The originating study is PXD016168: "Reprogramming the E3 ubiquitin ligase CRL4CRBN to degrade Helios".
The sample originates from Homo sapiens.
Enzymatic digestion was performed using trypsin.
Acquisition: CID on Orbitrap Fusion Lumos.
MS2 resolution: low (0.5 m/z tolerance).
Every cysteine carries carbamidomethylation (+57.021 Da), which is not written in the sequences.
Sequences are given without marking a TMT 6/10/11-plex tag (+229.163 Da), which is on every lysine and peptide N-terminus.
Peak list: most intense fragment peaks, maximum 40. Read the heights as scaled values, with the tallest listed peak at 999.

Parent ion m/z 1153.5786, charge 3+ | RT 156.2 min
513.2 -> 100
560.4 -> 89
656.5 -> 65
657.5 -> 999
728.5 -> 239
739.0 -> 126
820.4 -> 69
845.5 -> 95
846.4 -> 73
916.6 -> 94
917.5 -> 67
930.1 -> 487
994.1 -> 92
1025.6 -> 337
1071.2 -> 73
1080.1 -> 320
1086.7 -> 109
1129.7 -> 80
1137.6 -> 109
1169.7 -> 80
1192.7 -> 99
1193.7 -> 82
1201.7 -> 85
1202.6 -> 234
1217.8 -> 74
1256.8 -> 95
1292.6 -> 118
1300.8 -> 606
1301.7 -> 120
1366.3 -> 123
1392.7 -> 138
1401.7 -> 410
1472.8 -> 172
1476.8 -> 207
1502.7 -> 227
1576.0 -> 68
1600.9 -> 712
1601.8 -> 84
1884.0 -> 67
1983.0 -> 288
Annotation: y3 +PSK at 560.4, y4 +P at 657.5, y5 +A at 728.5, y8 +PAE at 1025.6, y8^2 at 513.2, y10 +GS at 1169.7, y11 +S at 1256.8, y13 +GY at 1476.8, y13^2 at 739.0, y14 +V at 1576.0, y17^2 +PGE at 930.1, y18^2 +Q at 994.1, y20^2 +GD at 1080.1, y21^2 +V at 1129.7, y28^2 at 1502.7, b8 at 1086.7, b9 +D at 1201.7, b10 +V at 1300.8, b12 +GD at 1472.8, b13 +Q at 1600.9, b16 +PGE at 1884.0, b17 +V at 1983.0, b22^2 at 1217.8, b25^2 +PAE at 1366.3, b26^2 +A at 1401.7, y20-H2O^2 at 1071.2, b24-H2O^2 at 1292.6, b26-H2O^2 at 1392.7, a4 at 656.5, b13 13C at 1601.8
Proposed peptide: LIDLEDSADVGDQPGEVGYSGSPAEAPPSK (strong, 90%)
Molecular formula: C144[13C]8H238N34[15N]2O55; Bond coverage: 14 of 29; Precursor neutral mass: 3457.714 Da; Order not fixed by the main ion series: L1-I2, D3-A8, G11-D12, P14-E16, G18-Y19, G21-S22, P23-E25, P28-K30